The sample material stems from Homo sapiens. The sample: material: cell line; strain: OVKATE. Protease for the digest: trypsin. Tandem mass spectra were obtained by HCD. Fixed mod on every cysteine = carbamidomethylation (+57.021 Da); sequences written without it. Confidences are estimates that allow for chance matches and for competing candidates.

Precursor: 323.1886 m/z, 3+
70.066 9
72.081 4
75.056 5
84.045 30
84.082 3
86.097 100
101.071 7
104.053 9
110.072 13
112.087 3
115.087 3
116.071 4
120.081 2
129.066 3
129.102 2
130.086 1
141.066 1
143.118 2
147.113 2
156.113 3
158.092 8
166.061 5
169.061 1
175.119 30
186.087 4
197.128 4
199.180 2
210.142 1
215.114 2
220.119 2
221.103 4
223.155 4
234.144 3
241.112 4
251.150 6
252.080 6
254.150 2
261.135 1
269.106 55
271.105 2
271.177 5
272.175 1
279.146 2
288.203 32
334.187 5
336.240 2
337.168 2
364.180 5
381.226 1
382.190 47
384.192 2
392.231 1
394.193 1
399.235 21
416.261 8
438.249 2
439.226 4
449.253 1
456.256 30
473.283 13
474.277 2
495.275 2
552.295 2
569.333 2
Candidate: MHLLGQLR 0.99
PTMs: none | Elemental formula: C42H74N14O10S | Precursor mass error: +0.7 ppm | Explained intensity: 80% | Cleavages seen: 6 of 7 | Protein: 2'-5'-oligoadenylate synthase 3 (OAS3, Q9Y6K5) | Observed mass: 966.544 Da | Residues the ladder does not order: M1-H2
Fragment annotation: 175.119 = y1, 288.203 = y2, 416.261 = y3, 473.283 = y4, 269.106 = b2, 382.190 = b3, 495.275 = b4, 552.295 = b5, 158.092 = y1-NH3, 271.177 = y2-NH3, 399.235 = y3-NH3, 456.256 = y4-NH3, 364.180 = b3-H2O, 241.112 = a2, 186.087 = internal-GQ, 223.155 = internal-HL-CO, 251.150 = internal-HL, 84.045 = immonium Q-NH3, 86.097 = immonium L/I, 101.071 = immonium Q, 104.053 = immonium M, 110.072 = immonium H, 112.087 = immonium R-NH3